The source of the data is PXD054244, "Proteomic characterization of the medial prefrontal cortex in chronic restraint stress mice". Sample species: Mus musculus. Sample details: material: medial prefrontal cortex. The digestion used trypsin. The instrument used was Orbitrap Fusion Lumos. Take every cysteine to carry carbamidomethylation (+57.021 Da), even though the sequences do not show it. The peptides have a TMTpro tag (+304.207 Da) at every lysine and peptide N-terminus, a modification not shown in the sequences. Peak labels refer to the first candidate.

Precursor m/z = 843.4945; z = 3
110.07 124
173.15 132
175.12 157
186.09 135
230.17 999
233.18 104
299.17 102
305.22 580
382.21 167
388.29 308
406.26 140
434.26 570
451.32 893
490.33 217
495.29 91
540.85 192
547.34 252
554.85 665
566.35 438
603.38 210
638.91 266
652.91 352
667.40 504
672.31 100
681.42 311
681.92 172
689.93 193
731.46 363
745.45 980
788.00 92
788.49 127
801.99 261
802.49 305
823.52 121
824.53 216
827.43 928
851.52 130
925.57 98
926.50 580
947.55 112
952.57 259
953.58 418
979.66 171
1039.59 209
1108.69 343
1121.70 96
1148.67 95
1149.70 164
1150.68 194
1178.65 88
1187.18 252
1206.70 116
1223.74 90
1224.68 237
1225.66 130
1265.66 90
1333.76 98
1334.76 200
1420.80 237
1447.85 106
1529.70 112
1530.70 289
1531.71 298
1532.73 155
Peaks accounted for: [(186.09, "int. GQ"), (299.17, "int. GQI"), (305.22, "intact tag"), (382.21, "int. PVGQ"), (406.26, "a1"), (434.26, "b1"), (451.32, "y1"), (490.33, "b3(2+)"), (547.34, "b2"), (554.85, "b4(2+)"), (566.35, "y2"), (603.38, "b5(2+)"), (652.91, "b6(2+)"), (667.40, "y3"), (681.42, "b7(2+)"), (745.45, "b8(2+)"), (801.99, "b9(2+)"), (802.49, "b9(2+)+i"), (827.43, "y4"), (851.52, "b10(2+)"), (926.50, "y5"), (979.66, "b3"), (1039.59, "y6"), (1108.69, "b4"), (1224.68, "y8"), (1420.80, "y10")]
Best hit: ELKEPVGQIVCTDK
Probability correct: 99%
Also possible: n/a
Chemical formula: C93[13C]21H193N21[15N]6O33S | Error: +4.6 ppm | Protein match: WD repeat and FYVE domain-containing protein 3 (Wdfy3, Q6VNB8) | Neutral mass: 2527.462 Da | Order not fixed by the main ion series: none